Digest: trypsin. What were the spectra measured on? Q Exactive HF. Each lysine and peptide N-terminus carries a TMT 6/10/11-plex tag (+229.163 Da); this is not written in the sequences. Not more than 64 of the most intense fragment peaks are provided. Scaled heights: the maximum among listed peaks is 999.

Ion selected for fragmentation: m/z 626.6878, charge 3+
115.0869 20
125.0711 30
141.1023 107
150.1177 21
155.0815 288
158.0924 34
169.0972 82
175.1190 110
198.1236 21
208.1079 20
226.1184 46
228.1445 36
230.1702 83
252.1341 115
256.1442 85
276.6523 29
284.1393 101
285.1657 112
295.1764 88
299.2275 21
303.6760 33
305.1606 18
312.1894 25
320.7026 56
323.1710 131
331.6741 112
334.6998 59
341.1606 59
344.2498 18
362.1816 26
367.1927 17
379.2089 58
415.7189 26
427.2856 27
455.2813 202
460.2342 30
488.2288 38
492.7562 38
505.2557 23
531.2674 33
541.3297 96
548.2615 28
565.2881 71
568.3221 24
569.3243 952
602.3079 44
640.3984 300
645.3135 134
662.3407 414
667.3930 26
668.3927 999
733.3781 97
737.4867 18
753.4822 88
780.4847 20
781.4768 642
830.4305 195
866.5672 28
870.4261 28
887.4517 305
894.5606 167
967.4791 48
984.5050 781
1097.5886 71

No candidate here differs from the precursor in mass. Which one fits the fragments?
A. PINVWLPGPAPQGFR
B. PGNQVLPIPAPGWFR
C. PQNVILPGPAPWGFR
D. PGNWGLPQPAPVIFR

C: PQNVILPGPAPWGFR.

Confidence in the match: confident
Annotation:
141.1023  int(PA-CO)
155.0815  int(PG)
158.0924  y1-NH3
169.0972  int(PA)
175.1190  y1
226.1184  int(GPA)
230.1702  tag ion
252.1341  int(PGP)
256.1442  int(PW-CO)
284.1393  int(PW)
299.2275  a1
305.1606  y2-NH3
323.1710  int(PGPA)
331.6741  y5^2
341.1606  int(PWG)
362.1816  y3-NH3
367.1927  y6^2
379.2089  y3
415.7189  y7^2
427.2856  a2
455.2813  b2
488.2288  int(PWGF)
492.7562  y9^2
541.3297  a3
548.2615  y4-NH3
565.2881  y4
569.3243  b3
640.3984  a4
645.3135  y5-NH3
662.3407  y5
668.3927  b4
733.3781  y6
753.4822  a5
781.4768  b5
830.4305  y7
866.5672  a6
870.4261  y8-NH3
887.4517  y8
894.5606  b6
967.4791  y9-NH3
984.5050  y9
1097.5886  y10